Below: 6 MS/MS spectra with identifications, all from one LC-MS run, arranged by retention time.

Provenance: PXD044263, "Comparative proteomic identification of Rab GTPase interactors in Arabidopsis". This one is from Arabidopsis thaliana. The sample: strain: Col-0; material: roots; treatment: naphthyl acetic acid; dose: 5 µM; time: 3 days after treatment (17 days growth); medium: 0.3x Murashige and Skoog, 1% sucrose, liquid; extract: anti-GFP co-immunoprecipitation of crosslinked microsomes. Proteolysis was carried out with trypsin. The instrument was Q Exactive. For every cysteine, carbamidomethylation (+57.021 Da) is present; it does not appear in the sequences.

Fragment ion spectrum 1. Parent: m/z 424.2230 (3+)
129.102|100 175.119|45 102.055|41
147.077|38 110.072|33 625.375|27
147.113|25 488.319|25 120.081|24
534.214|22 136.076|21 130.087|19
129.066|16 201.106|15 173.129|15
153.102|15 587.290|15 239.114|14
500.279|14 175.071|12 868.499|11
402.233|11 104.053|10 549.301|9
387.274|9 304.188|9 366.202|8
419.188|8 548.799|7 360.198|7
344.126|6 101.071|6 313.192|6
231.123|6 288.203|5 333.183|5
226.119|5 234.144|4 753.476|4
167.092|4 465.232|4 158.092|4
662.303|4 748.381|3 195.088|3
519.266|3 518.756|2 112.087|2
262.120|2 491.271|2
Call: SSPMDKHTLVR (0.99)
Annotated peaks: M immonium 104.053 | H immonium 110.072 | R-NH3 immonium 112.087 | a2 147.077 | y1-NH3 158.092 | b2 175.071 | y1 175.119 | y5-H2O^2 304.188 | y5^2 313.192 | int. PMD 344.126 | y9^3 366.202 | y3 387.274 | y4 488.319 | y8-H2O^2 491.271 | y8^2 500.279 | y9^2 548.799 | y9^2 13C 549.301 | y5 625.375 | y6 753.476 | y7 868.499

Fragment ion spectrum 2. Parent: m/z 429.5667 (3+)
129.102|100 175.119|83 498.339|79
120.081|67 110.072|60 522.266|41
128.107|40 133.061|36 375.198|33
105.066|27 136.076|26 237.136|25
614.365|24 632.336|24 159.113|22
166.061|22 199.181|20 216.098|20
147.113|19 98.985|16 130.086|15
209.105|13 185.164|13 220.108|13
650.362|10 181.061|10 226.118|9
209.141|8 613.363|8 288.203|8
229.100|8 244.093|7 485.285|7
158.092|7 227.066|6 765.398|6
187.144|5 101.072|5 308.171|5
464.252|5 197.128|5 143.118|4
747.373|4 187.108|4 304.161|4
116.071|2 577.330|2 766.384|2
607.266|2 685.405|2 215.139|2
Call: VHATIDKFAER (0.99)
Annotated peaks: H immonium 110.072 | F immonium 120.081 | y1-NH3 158.092 | y1 175.119 | a2 209.141 | b2 237.136 | y2 304.161 | b3 308.171 | y3 375.198 | y4 522.266 | y5 650.362 | y6-H2O 747.373

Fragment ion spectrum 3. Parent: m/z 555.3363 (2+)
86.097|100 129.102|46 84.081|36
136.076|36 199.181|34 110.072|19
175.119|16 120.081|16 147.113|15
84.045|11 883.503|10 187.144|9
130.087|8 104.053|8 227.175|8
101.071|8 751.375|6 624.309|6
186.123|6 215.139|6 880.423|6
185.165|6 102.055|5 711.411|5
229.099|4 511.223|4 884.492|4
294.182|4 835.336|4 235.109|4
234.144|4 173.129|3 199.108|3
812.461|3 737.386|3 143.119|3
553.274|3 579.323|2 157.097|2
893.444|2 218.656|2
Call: LIATGSGHLIK (0.99)
Annotated peaks: K-NH3 immonium 84.081 | L/I immonium 86.097 | H immonium 110.072 | y1-H2O 129.102 | y1-NH3 130.087 | y1 147.113 | a2 199.181 | b2 227.175 | y7 711.411 | b8 737.386 | y8 812.461 | y9 883.503

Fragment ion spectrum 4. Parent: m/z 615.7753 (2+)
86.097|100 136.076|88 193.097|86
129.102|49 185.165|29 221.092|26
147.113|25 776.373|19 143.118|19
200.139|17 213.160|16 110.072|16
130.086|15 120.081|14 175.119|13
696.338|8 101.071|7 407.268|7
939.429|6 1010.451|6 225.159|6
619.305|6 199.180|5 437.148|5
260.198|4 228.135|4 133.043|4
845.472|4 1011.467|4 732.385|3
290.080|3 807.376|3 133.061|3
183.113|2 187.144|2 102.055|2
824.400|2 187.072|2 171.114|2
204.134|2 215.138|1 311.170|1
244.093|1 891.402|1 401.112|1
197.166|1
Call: GYADQCEFLK (0.99)
Annotated peaks: L/I immonium 86.097 | Q immonium 101.071 | E immonium 102.055 | F immonium 120.081 | y1-H2O 129.102 | y1-NH3 130.086 | C(cam) immonium 133.043 | Y immonium 136.076 | y1 147.113 | int. AD 187.072 | a2 193.097 | b2 221.092 | int. DQ 244.093 | y2 260.198 | int. CE 290.080 | y3 407.268 | int. CEF 437.148 | y5 696.338 | y6-NH3 807.376 | y6 824.400 | y7 939.429 | y8 1010.451

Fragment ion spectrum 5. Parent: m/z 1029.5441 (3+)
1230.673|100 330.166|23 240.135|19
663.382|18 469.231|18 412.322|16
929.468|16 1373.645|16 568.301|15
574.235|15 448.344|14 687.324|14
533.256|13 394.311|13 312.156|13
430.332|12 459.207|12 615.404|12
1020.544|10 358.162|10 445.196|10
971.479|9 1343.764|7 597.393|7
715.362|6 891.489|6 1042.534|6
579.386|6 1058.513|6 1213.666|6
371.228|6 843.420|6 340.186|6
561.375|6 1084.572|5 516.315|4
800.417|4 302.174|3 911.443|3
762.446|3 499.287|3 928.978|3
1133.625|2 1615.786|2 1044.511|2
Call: (ac)-SSLEDIKNETVDLEKIPIEEVFQQLK (0.99)
Annotated peaks: a3 302.174 | b3-H2O 312.156 | b3 330.166 | int. PIE 340.186 | int. LED 358.162 | y3-NH3 371.228 | int. SLED 445.196 | b4 459.207 | int. PIEE 469.231 | y4-NH3 499.287 | y4 516.315 | int. PIEEV 568.301 | b5 574.235 | y5 663.382 | b6 687.324 | int. PIEEVF 715.362 | y6 762.446 | y7 891.489 | b8-H2O 911.443 | b16^2 928.978 | b8 929.468 | y8 1020.544 | b9 1058.513 | y9 1133.625 | y10-NH3 1213.666 | y10 1230.673 | y11 1343.764 | b12 1373.645 | b14 1615.786

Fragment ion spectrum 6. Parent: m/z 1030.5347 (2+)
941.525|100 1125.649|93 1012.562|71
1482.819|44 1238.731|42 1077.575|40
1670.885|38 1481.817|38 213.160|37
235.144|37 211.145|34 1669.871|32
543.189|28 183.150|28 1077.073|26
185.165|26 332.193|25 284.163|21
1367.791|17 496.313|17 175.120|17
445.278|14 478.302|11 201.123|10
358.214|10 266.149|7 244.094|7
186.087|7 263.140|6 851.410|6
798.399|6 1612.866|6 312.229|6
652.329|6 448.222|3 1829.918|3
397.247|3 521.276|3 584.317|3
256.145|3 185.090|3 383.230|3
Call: YVQGMNEILAPIFYVFR (0.99)
Annotated peaks: y1 175.120 | int. PI-CO 183.150 | int. QG 186.087 | int. PI 211.145 | a2 235.144 | int. NE 244.094 | b2 263.140 | int. PIF 358.214 | b4 448.222 | int. PIFY 521.276 | y4 584.317 | y7 941.525 | y8 1012.562 | y9 1125.649 | y10 1238.731 | y11 1367.791 | y12 1481.817 | y12 13C 1482.819 | y13 1612.866 | y14 1669.871 | y14 13C 1670.885